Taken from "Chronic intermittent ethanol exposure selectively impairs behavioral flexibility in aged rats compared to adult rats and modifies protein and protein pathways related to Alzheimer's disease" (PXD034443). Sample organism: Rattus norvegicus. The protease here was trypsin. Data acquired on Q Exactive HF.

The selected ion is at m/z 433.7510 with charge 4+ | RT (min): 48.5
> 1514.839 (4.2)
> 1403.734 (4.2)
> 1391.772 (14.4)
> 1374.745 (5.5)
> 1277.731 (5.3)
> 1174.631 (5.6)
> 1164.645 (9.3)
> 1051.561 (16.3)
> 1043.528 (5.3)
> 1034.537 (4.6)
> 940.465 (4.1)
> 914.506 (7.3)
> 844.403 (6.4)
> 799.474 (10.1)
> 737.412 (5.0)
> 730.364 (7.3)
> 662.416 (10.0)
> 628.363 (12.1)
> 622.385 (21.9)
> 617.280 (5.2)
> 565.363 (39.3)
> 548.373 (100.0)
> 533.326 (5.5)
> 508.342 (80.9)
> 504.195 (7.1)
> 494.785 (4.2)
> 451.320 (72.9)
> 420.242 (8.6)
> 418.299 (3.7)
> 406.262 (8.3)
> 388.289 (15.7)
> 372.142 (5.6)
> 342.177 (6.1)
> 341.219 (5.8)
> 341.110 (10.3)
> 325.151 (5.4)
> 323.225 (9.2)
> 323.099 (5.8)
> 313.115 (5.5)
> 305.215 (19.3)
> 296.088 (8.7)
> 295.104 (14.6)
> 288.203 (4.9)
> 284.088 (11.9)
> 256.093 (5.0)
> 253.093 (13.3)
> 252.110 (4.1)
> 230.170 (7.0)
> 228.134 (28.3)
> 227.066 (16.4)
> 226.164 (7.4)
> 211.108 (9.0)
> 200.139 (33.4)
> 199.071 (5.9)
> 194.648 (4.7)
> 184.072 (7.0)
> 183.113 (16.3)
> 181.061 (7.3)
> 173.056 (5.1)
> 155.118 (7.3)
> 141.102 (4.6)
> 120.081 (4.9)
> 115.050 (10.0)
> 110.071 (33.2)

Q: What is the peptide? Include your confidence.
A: INLNLIHDHNPK(tmtpro)
Chance of being right: 99%

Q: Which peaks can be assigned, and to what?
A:
- 110.071: imm. H
- 200.139: a2
- 211.108: b2-NH3
- 226.164: y1^2+
- 228.134: b2
- 252.110: int HN
- 253.093: int HD
- 305.215: intact tag
- 341.219: b3
- 342.177: int NLN
- 451.320: y1
- 504.195: int HDHN
- 548.373: y2
- 662.416: y3
- 799.474: y4
- 914.506: y5
- 1034.537: y6-NH3
- 1051.561: y6
- 1164.645: y7
- 1277.731: y8
- 1374.745: y9-NH3
- 1391.772: y9

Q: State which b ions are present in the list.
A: b2 and b3.

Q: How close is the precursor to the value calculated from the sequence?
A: Compared with the calculated m/z (433.7511), the error amounts to -0.2 ppm.

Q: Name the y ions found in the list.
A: y1, y2, y3, y4, y5, y6, y7, y8 and y9.

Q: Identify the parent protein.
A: Elongator complex protein 1 (Elp1, Q8VHU4), residues 749 to 760 (not unique: other genes encoding it, 1).